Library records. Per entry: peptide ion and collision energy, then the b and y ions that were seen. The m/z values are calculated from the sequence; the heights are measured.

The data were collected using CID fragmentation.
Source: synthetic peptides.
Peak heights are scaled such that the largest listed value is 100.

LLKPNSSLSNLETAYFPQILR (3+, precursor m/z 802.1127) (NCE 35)
283.687 1 b5++
288.203 5 y2
355.270 2 b3
387.237 4 y6++
401.287 3 y3
427.261 3 b8++
452.323 2 b4
468.769 3 y7++
504.287 1 y8++
527.798 4 b10++
529.346 5 y4
554.811 7 y9++
566.366 2 b5
584.340 9 b11++
619.332 5 y10++
626.398 99 y5
648.862 6 b12++
653.398 4 b6
675.874 2 y11++
699.385 13 b13++
732.896 4 y12++
734.904 16 b14++
740.430 8 b7
773.467 82 y6
776.412 8 y13++
816.436 9 b15++
832.954 4 y14++
853.514 7 b8
876.470 4 y15++
889.970 20 b16++
936.530 100 y7
938.496 14 b17++
940.546 3 b9
977.007 2 y17++
1002.525 5 b18++
1007.567 25 y8
1025.534 12 y18++
1054.589 5 b10
1059.068 10 b19++
1089.581 6 y19++
1108.615 23 y9
1115.609 15 b20++
1146.123 1 y20++
1167.673 6 b11
1237.658 9 y10
1296.716 5 b12
1468.801 2 b14
1778.932 2 b16

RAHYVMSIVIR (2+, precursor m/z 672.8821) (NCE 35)
228.146 13 b2
288.203 10 y2
294.197 6 y5++
314.172 6 b5++
359.718 6 y6++
365.204 16 b3
379.692 19 b6++
387.271 13 y3
423.208 32 b7++
479.750 19 b8++
490.784 6 y8++
500.355 13 y4
528.268 16 b4
529.284 29 b9++
559.313 35 y9++
585.826 29 b10++
587.388 32 y5
594.832 35 y10++
627.336 74 b5
718.428 23 y6
758.377 13 b6
817.496 52 y7
845.409 23 b7
958.493 52 b8
980.560 58 y8
1057.561 77 b9
1117.619 58 y9
1170.645 100 b10
1188.656 61 y10

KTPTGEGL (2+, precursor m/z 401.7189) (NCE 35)
132.102 9 y1
189.123 37 y2
230.150 55 b2
318.166 3 y3
327.203 6 b3
336.172 6 b7++
375.187 21 y4
428.250 24 b4
476.235 9 y5
485.272 3 b5
573.288 100 y6
614.314 57 b6
671.336 36 b7
674.336 1 y7

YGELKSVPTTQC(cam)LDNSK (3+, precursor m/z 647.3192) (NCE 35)
221.092 4 b2
234.145 4 y2
348.188 12 y3
350.135 8 b3
368.668 8 y6++
432.698 17 y7++
463.215 50 y4
483.221 29 y8++
488.261 8 b9++
538.785 17 b10++
576.299 50 y5
582.272 100 y10++
591.314 8 b5
602.814 42 b11++
631.806 8 y11++
678.346 4 b6
682.829 38 b12++
736.329 92 y6
739.369 38 y13++
777.414 100 b7
795.911 17 y14++
796.885 21 b14++
853.906 25 b15++
860.433 17 y15++
864.388 42 y7
888.943 17 y16++
897.422 12 b16++
965.436 12 y8
975.515 21 b9
1076.562 17 b10
1204.621 4 b11

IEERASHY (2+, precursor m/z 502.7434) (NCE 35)
182.081 9 y1
243.134 8 b2
300.161 6 b5++
317.159 2 y5++
319.140 9 y2
372.177 7 b3
381.680 52 y6++
406.172 8 y3
412.206 100 b7++
446.201 10 y7++
477.209 4 y4
528.278 4 b4
599.315 9 b5
633.310 6 y5
686.347 19 b6
762.353 15 y6
823.406 18 b7
891.396 3 y7

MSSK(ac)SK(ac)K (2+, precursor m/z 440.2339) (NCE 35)
147.113 11 y1
219.080 29 b2
282.128 4 b5++
287.682 4 y4++
306.112 2 b3
317.218 11 y2
331.198 23 y5++
367.181 2 b6++
374.714 24 y6++
404.250 39 y3
476.217 6 b4
563.249 3 b5
574.356 25 y4
661.388 100 y5
733.355 10 b6
748.420 76 y6

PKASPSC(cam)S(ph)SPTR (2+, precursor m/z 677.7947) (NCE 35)
226.155 2 b2
297.192 2 b3
373.219 2 y3
384.224 6 b4
460.251 2 y4
629.268 100 y11++
874.312 3 y7
971.365 6 y8
1058.397 1 y9
1129.434 3 y10

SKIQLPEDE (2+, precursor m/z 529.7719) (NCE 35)
216.134 5 b2
263.087 5 y2
329.218 13 b3
392.130 2 y3
398.732 1 b7++
456.245 9 b8++
457.277 25 b4
486.256 2 y8++
489.183 100 y4
570.361 82 b5
602.267 36 y5
667.414 3 b6
730.325 10 y6
796.456 10 b7
843.409 11 y7
911.483 13 b8

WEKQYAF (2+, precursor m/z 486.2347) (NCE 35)
166.086 56 y1
237.123 15 y2
316.129 32 b2
368.177 3 b5++
393.195 4 y6++
400.187 3 y3
403.695 50 b6++
444.224 5 b3
528.245 3 y4
572.283 7 b4
656.340 71 y5
735.346 22 b5
785.383 13 y6
806.383 100 b6

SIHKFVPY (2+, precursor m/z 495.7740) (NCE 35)
201.123 3 b2
279.134 80 y2
338.182 6 b3
356.711 1 b6++
378.202 3 y3
395.716 100 y6++
405.237 20 b7++
452.258 3 y7++
466.277 3 b4
613.346 6 b5
653.366 11 y5
712.414 73 b6
790.425 18 y6

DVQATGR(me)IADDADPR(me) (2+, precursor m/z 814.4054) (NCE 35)
286.187 38 y2
472.251 1 y4
587.278 5 y5
756.892 2 y14++
1041.532 9 b10
1156.559 7 b11
1227.596 1 b12
1342.623 100 b13

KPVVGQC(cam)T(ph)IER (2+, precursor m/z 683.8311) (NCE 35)
226.155 26 b2
304.162 4 y2
305.190 1 b6++
325.223 10 b3
417.246 19 y3
424.292 14 b4
443.678 2 y6++
472.189 3 y7++
475.712 4 b8++
481.313 8 b5
521.723 2 y8++
532.254 3 b9++
571.257 44 y9++
596.775 6 b10++
598.260 11 y4
609.372 14 b6
619.784 100 y10++
758.290 6 y5
769.403 8 b7
886.349 2 y6
943.370 18 y7
950.417 9 b8
1042.439 28 y8
1063.501 7 b9
1141.507 18 y9
1192.543 8 b10
1238.560 3 y10